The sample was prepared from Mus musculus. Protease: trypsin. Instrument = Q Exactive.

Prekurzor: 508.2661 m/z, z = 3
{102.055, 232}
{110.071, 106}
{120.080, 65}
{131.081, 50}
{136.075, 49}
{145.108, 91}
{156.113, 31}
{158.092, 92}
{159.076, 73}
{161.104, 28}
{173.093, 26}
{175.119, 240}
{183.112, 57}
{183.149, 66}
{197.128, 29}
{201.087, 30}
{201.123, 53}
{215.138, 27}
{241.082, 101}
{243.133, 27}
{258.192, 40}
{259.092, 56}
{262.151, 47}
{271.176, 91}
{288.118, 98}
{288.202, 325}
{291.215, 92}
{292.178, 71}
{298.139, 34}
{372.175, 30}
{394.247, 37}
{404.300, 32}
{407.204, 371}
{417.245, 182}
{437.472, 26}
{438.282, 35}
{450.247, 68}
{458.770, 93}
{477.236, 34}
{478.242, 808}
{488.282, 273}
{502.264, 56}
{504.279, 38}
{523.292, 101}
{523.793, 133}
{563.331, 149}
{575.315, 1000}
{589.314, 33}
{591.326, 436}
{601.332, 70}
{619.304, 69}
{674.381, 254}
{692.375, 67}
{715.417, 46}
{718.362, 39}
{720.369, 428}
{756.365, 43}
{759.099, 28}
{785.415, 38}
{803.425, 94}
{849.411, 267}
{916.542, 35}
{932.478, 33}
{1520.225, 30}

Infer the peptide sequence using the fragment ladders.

The precursor ion (m/z 508.2661, charge 3+) has a neutral mass of 1521.776 Da.

Take water plus a proton (19.018) as the start and read the y series from the C-terminus:
y1 175.119: +156.101 = R
y2 288.202: +113.083 = L/I
y3 417.245: +129.043 = E
y4 488.282: +71.037 = A
y5 575.315: +87.033 = S
y6 674.381: +99.066 = V
y7 803.425: +129.044 = E
MH+ exceeds the last y ion by 719.36, corresponding to a stretch that the mass alone does not identify

The b-ion series, read from the N-terminus, with a start of 1.007 (one proton):
b1 292.178: +291.171 = F with the terminal +144.10
b2 407.204: +115.026 = D
b3 478.242: +71.038 = A
b4 591.326: +113.084 = L/I
b5 720.369: +129.043 = E
b6 849.411: +129.042 = E

We match the spectrum to [+144.1021]-FDALEEVSAELR, calculated mass 1521.780 Da. Caveat: nothing in these steps tells L from I.

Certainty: very strong, 99%
Interpreted peaks:
y(5)+ 575.315
b(3)+ 478.242
b(4)+ 591.326
b(5)+ 720.369
b(2)+ 407.204
y(2)+ 288.202
y(4)+ 488.282
b(6)+ 849.411
y(6)+ 674.381
y(1)+ 175.119
E immonium 102.055
y(3)+ 417.245
a(4)+ 563.331
internal-EE-H2O 241.082
internal-SAE 288.118
y(7)+ 803.425
y(1)-NH3+ 158.092
y(2)-NH3+ 271.176
intact tag 145.108
internal-SA 159.076
b(1)+ 292.178
a(3)+ 450.247
a(5)+ 692.375
F immonium 120.080
precursor-H2O+++ 502.264
internal-EE 259.092
internal-SA-CO 131.081
y(7)-H2O+ 785.415
internal-AE 201.087
internal-LEE 372.175
internal-LE-CO 215.138
internal-LE 243.133
internal-AE-CO 173.093